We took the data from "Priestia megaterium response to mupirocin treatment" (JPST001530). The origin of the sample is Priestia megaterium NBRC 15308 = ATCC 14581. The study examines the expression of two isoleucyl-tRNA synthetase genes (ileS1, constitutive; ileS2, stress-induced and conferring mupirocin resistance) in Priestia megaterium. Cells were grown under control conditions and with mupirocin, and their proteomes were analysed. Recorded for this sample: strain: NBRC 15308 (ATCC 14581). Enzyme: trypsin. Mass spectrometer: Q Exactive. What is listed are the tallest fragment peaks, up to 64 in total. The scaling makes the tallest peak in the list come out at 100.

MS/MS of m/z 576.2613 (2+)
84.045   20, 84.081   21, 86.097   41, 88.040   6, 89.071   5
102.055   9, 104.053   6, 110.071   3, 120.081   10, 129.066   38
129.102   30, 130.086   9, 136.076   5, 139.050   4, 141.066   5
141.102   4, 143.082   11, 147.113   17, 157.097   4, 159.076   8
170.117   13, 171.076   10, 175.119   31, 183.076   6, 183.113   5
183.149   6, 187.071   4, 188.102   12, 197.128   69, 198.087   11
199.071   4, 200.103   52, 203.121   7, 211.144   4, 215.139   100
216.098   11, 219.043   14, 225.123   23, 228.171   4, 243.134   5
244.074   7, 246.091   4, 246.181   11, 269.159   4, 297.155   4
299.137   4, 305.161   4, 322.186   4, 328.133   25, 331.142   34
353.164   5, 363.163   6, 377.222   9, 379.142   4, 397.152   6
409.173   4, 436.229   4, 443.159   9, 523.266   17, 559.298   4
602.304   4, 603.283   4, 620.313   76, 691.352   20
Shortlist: {"EICDAPSNFR": "99%"}
Precursor mass error: +0.3 ppm; Backbone bonds with an ion: 7 of 9; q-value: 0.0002; From protein: Carbamoyl phosphate synthase small chain (carA, A0A0B6ATS9); Observed mass: 1150.508 Da
Fragment ions: 175.119: y1 +R; 322.186: y2 +F; 436.229: y3 +N; 523.266: y4 +S; 620.313: y5 +P; 691.352: y6 +A; 243.134: b2 +EI; 305.161: y2-NH3; 602.304: y5-H2O; 603.283: y5-NH3; 225.123: b2-H2O; 328.133: b3-H2O; 443.159: b4-H2O; 102.055: a1; 215.139: a2; 159.076: internal DA-CO; 187.071: internal DA; 219.043: internal CD; 299.137: internal PSN; 84.045: imm. E-H2O; 86.097: imm. L/I; 88.040: imm. D; 120.081: imm. F